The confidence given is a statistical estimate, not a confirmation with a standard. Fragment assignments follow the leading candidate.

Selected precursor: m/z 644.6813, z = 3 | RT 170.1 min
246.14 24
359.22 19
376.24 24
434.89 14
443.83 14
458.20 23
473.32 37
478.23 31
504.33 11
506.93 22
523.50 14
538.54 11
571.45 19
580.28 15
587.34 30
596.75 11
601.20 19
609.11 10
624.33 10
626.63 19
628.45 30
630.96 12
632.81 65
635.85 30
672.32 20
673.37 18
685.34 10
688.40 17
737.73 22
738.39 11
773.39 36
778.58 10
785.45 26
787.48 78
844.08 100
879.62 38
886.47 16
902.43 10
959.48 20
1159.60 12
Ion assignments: y2 +AR = 246.14, y4 +VL = 458.20, y5 +E = 587.34, y6 +W = 773.39, y7 +E = 902.43, y8 +G = 959.48, y11^2 +LTS = 630.96, b3 +[TMT6plex]-EEI = 601.20, b4 +A = 672.32, b5 +L = 785.45, b6 +T = 886.47, b9 +SGE = 1159.60, b9^2 = 580.28, b11^2 +WE = 737.73, b13^2 +VL = 844.08, b14^2 +A = 879.62, b7-H2O^2 = 478.23, b8-H2O^2 = 506.93, b9-H2O^2 = 571.45, y3 or b1 = 359.22, b12-H2O^2 or y14-H2O^2 = 778.58, b12^2 or y14^2 = 787.48
Top hit: [TMT6plex]-EEIALTSGEWEVLAR
Confidence: 99%
Other contenders: n/a
Modified residues: a TMT 6/10/11-plex tag on the N-terminus
Chemical formula: C83[13C]4H139N20[15N]O28
Calculated monoisotopic mass: 1931.0203 Da
Mass error: +0.9 ppm
Matched intensity: 63%
Taxon: Homo sapiens
Neutral mass: 1931.022 Da
Residues whose order the peaks leave open: E1-I3, V12-L13

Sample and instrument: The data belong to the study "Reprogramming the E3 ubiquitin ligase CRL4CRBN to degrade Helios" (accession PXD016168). Biological source: Homo sapiens. Sample conditions: run type: fraction series; strain: Jurkat; material: cells; health: T-cell acute lymphoblastic leukemia cell line; time: 4 hours; tmt channels: vehicle (DMSO) x3, ALV1 1 µM, ALV2 1 µM; fraction: 5. The protease used was trypsin. MS/MS on Orbitrap Fusion Lumos, fragmentation by CID. The fragment scans are low resolution (about ±0.5 m/z).